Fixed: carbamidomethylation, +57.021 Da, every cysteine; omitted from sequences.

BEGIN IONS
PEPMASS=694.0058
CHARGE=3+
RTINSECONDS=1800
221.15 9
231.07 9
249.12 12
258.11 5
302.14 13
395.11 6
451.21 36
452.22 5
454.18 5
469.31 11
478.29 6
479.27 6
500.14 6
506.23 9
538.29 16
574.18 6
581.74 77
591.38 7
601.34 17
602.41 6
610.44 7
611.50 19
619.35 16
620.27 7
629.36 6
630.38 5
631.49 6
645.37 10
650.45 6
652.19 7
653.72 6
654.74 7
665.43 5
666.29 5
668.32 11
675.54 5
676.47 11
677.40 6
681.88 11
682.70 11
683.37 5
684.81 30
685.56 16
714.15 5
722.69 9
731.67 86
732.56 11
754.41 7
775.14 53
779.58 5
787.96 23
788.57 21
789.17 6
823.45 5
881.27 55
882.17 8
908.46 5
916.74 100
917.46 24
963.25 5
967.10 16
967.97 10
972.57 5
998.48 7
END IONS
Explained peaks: 538.29: y4, 652.19: y5 +N, 998.48: y9, 682.70: y12(2+) +HTQ, 731.67: y13(2+) +P, 787.96: y14(2+) +L, 881.27: y15(2+) +W, 916.74: y16(2+) +A, 611.50: y16(3+), 967.10: y17(2+) +T, 645.37: y17(3+), 249.12: b2 +FT, 506.23: b4 +AW, 619.35: b5 +L, 823.45: y7-17, 231.07: b2-18, 302.14: b3-18, 601.34: b5-18, 221.15: a2 or y3(2+), 602.41: b5-18 13C, 620.27: b5 13C
Peptide matches:
  FTAWLPHTQTGSTNPHER [99%]
Molecular formula: C92H134N28O28
Monoisotopic mass: 2078.9922 Da
Protein match: FHA domain-containing protein (H641_09763, U1F6H3)
Residues: 335-352
Taxon: Cutibacterium granulosum
Measured neutral mass: 2078.996 Da
Residues the ladder does not order: H7-Q9, T10-T13, P15-R18

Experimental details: Origin (species): Cutibacterium granulosum DSM 20700. enzyme=trypsin. Data were collected with CID fragmentation on Orbitrap Fusion Lumos. Low-resolution MS/MS; allow 0.5 m/z on fragment masses.